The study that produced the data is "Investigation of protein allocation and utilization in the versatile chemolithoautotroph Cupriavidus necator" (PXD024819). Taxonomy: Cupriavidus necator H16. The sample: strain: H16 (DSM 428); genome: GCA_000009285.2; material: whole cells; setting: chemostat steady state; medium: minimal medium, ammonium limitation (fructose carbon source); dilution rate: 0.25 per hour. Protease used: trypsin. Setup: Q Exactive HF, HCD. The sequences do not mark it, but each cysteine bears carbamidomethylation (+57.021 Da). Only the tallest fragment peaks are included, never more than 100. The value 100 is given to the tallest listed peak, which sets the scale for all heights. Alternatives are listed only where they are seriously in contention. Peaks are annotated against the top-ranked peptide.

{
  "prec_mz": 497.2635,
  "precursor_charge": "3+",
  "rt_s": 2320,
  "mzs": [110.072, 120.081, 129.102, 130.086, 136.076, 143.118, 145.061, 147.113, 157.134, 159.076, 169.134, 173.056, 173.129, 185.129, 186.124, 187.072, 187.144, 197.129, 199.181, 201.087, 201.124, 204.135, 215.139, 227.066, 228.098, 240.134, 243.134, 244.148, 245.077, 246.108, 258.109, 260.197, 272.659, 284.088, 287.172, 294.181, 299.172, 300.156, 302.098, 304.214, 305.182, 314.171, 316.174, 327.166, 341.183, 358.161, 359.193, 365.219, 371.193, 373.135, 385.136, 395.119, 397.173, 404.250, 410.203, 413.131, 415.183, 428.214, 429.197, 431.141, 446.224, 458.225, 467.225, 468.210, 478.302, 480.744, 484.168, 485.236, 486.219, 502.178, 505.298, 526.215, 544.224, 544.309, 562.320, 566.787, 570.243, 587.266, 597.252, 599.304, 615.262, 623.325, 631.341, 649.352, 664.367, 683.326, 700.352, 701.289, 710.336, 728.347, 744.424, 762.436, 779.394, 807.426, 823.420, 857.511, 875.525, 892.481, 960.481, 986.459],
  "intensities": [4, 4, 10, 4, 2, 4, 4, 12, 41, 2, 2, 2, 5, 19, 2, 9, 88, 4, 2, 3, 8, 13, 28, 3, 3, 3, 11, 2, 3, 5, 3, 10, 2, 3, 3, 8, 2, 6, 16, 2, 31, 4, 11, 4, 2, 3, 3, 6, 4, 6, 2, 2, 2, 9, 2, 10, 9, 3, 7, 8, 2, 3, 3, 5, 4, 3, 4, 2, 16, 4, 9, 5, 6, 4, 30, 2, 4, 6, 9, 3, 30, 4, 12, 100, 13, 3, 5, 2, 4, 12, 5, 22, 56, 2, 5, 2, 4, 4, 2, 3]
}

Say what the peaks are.
y1-H2O (129.102) | y1-NH3 (130.086) | internal SG (145.061) | y1 (147.113) | a2 (157.134) | internal GT (159.076) | internal DG (173.056) | internal IS-CO (173.129) | b2 (185.129) | y2-H2O (186.124) | internal GE (187.072) | internal IS (201.124) | y2 (204.135) | internal LE-CO (215.139) | internal ED-H2O (227.066) | internal SGT-H2O (228.098) | internal LE (243.134) | y5-H2O(2+) (244.148) | internal ED (245.077) | internal SGT (246.108) | y6-H2O(2+) (272.659) | internal EDG-H2O (284.088) | y3-H2O (287.172) | internal GEI (300.156) | internal EDG (302.098) | y3 (305.182) | b3 (314.171) | y7-H2O(2+) (316.174) | internal LED (358.161) | internal ISGT (359.193) | y4 (404.250) | internal LEDG (415.183) | b4 (429.197) | internal EDGE (431.141) | a5 (458.225) | b5-H2O (468.210) | b5 (486.219) | y5 (505.298) | y6-H2O (544.309) | y6 (562.320) | a6 (587.266) | b6-H2O (597.252) | b6 (615.262) | y7-H2O (631.341) | y7 (649.352) | a7 (700.352) | b7-H2O (710.336) | b7 (728.347) | y8-H2O (744.424) | y8 (762.436) | b8-H2O (823.420) | y9-H2O (857.511) | y9 (875.525)

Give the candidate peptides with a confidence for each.
* ALEDGEIISGTVTGK 0.99

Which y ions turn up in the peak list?
y1, y2, y3, y4, y5, y6, y7, y8 and y9.

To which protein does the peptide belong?
30S ribosomal protein S1 (rpsA, Q0KDH6), residues 106 to 120.

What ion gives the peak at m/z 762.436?
The identity of the m/z 762.436 peak is y8: the last 8 residues (ISGTVTGK), charge 1+.